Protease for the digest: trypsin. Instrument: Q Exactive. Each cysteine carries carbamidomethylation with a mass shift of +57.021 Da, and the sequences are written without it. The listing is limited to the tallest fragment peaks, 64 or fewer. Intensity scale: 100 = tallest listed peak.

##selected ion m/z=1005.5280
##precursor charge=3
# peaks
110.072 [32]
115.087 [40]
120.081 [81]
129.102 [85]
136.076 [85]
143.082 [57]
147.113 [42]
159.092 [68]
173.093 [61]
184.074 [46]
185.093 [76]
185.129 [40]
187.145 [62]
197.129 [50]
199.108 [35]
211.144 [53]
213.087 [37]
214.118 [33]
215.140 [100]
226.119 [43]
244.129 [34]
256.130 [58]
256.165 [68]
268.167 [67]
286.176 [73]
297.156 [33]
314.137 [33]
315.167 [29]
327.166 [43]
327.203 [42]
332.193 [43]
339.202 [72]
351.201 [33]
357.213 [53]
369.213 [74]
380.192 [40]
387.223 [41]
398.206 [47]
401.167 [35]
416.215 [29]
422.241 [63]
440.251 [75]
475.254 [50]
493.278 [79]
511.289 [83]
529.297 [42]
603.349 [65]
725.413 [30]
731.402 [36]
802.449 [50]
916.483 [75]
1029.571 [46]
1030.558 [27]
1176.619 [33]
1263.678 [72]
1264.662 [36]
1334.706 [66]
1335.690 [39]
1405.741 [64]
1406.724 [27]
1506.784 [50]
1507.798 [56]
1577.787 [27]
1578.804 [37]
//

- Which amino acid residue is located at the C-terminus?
  Lysine, symbol K.

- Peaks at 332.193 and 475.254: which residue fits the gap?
  The two peaks differ by 143.061; this matches glutamate (E) with methylation, residue mass 143.058.

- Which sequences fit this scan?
  AALTTALTISTETYATAASFLNAQKE[Methyl]NAK (prob. 85%)

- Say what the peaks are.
  215.140: int. LT
129.102: y1-H2O
136.076: imm Y
511.289: b6-H2O
120.081: imm F
916.483: y8
440.251: b5-H2O
286.176: int. ALT
339.202: b4-H2O
1263.678: y11
256.165: b3
268.167: int. ALT-H2O
1334.706: y12
603.349: y5
1405.741: y13
187.145: int. LT-CO
173.093: int. TA
143.082: b2
1507.798: y14 isotope
357.213: b4
475.254: y4
1506.784: y14
197.129: int. LT-H2O
802.449: y7
1029.571: y9
226.119: int. ATA-H2O
332.193: y3
147.113: y1
529.297: b6
387.223: int. ALTT
185.129: int. AL
115.087: a2
731.402: y6
244.129: int. ATA
1176.619: y10
725.413: b8-H2O
315.167: y3-NH3

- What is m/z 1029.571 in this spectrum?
  m/z 1029.571: y9, the last 9 residues (LNAQKENAK), charge 1+.

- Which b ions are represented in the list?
  b2, b3, b4 and b6.

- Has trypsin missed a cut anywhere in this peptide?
  1 (after K25).

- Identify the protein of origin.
  CAP20-virulence factor (NCU03370, V5IN93), residues 153 to 181.